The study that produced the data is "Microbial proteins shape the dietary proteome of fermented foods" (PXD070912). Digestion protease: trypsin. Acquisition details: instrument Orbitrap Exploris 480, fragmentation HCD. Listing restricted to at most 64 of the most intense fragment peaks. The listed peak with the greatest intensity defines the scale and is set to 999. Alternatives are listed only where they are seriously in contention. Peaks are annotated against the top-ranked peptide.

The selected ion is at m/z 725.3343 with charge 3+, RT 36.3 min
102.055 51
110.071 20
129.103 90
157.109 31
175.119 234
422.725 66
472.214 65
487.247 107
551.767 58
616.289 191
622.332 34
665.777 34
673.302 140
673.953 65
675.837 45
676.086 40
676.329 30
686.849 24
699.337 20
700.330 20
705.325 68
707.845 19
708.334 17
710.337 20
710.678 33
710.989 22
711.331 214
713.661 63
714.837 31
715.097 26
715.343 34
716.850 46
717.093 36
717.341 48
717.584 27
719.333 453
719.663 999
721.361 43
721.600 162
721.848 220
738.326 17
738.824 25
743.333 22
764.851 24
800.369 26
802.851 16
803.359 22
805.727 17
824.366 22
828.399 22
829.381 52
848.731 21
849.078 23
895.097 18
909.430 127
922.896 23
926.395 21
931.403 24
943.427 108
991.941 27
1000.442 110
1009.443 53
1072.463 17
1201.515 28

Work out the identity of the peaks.
y1 +R (175.119) | y6++ (422.725) | y7++ +E (487.247) | y8++ +E (551.767) | y9++ +E (616.289) | y11++ +ED (738.326) | y12++ +E (802.851) | y14++ +QE (931.403) | y15++ +R (1009.443) | y15+++ (673.302) | b2++ +RR (157.109) | b6 (828.399) | b7 +D (943.427) | b7++ (472.214) | b8 +E (1072.463) | b9 +E (1201.515) | b10++ +E (665.777) | b15++ (1000.442) | y14-NH3++ (922.896) | b7-NH3 (926.395) | b15-NH3++ (991.941) | p-H2O+++ (719.333) | p-NH3+++ (719.663) | imm E (102.055) | y11++ isotope (738.824) | y12++ isotope (803.359)

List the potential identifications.
* RRQEEEDEEEPTRWER (almost certain)